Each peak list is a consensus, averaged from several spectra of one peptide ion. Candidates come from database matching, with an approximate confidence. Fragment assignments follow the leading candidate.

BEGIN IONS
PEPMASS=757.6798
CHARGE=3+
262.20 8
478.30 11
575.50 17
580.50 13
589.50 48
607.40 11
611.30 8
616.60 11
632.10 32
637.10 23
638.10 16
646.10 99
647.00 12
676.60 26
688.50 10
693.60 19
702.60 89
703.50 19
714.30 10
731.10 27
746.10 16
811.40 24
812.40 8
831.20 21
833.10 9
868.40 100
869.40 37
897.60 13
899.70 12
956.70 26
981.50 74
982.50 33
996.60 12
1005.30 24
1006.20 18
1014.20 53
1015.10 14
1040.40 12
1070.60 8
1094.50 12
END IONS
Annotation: 262.20 -> y2 +SR, 478.30 -> y4 +SE, 607.40 -> y5 +E, 811.40 -> y7 +GF, 868.40 -> y8 +G, 981.50 -> y9 +L, 1094.50 -> y10 +L, 616.60 -> y11++ +H, 831.20 -> y15++, 899.70 -> y16++ +H, 956.70 -> y18++ +GG, 1014.20 -> y19++ +D, 676.60 -> y19+++, 1070.60 -> y20++ +L, 714.30 -> y20+++, 611.30 -> b6, 1040.40 -> b10, 589.50 -> b11++ +H, 646.10 -> b12++ +L, 702.60 -> b13++ +L, 731.10 -> b14++ +G, 833.10 -> b16++ +GF, 897.60 -> b17++ +E, 580.50 -> b11-H2O++, 637.10 -> b12-H2O++, 693.60 -> b13-H2O++, 996.60 -> b19-H2O++, 812.40 -> y7 iso1, 869.40 -> y8 iso1, 982.50 -> y9 iso1
Putative IDs: {"MLDGGHGAWDHLLGGFESESR": 0.99}
Mods: none; Calculated monoisotopic mass: 2270.0175 Da; Share of listed intensity explained: 83%; Residues whose order the peaks leave open: G7-D10, G15-F16, S18-E19, S20-R21

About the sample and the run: The sample derives from Gallus gallus. The experiment used CID for fragmentation. Fragments were measured at unit resolution, so match them within 0.5 m/z.